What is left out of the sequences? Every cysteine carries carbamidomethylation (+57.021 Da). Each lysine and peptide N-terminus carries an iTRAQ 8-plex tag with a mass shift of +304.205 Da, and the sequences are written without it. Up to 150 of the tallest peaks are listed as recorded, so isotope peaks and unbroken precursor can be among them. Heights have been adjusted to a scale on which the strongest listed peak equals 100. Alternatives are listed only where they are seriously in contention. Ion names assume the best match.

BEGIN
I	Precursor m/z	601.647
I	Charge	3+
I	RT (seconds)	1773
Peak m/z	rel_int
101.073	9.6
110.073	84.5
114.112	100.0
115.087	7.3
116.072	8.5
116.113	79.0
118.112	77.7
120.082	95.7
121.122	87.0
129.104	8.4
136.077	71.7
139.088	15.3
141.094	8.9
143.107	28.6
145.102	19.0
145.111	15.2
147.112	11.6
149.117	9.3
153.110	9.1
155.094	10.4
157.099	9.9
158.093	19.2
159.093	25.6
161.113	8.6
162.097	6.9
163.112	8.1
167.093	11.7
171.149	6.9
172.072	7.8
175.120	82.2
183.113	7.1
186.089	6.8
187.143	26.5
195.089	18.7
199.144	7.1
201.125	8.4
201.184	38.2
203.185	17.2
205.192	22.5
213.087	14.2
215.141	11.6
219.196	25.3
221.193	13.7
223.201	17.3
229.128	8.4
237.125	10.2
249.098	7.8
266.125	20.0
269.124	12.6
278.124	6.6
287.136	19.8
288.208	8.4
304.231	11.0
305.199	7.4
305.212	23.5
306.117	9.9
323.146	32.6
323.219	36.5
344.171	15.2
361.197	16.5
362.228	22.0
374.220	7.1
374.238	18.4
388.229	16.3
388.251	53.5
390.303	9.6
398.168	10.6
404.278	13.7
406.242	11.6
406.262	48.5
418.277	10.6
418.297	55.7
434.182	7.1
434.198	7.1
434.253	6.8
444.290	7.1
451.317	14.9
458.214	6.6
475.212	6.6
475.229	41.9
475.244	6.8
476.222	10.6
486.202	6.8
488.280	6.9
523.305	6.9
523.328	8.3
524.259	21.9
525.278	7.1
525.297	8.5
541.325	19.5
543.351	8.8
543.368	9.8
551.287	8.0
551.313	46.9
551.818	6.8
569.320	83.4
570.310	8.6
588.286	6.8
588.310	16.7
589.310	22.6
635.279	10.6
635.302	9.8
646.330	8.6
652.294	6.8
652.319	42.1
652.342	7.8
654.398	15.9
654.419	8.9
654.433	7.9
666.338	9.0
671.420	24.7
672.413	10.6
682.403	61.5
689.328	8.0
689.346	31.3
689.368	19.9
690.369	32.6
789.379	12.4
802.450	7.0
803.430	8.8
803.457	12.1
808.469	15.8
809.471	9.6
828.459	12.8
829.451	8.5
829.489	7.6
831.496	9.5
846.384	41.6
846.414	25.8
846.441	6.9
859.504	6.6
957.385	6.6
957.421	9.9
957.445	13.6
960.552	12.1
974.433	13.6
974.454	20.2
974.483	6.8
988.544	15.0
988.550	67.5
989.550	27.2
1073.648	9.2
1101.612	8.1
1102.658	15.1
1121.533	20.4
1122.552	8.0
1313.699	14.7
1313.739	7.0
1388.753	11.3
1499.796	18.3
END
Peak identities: [(175.120, "y1"), (361.197, "y2"), (524.259, "y3"), (652.319, "y4"), (789.379, "y5"), (846.414, "y6"), (974.454, "y7"), (1121.533, "y8"), (406.262, "b1"), (569.320, "b2"), (682.403, "b3"), (829.489, "b4"), (158.093, "y1-NH3"), (344.171, "y2-NH3"), (635.302, "y4-NH3"), (957.421, "y7-NH3"), (551.313, "b2-H2O"), (541.325, "a2"), (654.419, "a3"), (323.146, "int QGH"), (110.073, "immonium H"), (136.077, "immonium Y"), (159.093, "immonium W"), (305.212, "whole tag"), (114.112, "reporter ion"), (116.113, "reporter ion"), (118.112, "reporter ion"), (121.122, "reporter ion")]
Best candidate: TYLFQGHQYWR, 99%
Mods: only the fixed ones | Chemical formula: C79[13C]7H119N22[15N]O20 | Monoisotopic mass: 1801.9207 Da | Matched intensity: 39% | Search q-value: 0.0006 | Protein match: SMB domain-containing protein (VTN, A0ABI8A335) | Residues: 210-220 | Precursor neutral mass: 1801.919 Da | Order not fixed by the main ion series: none

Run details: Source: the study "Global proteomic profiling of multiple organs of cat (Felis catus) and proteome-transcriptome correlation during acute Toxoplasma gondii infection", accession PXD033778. The sample under study is from Felis catus. Digestion enzyme: trypsin. The peptides were measured on TripleTOF 5600.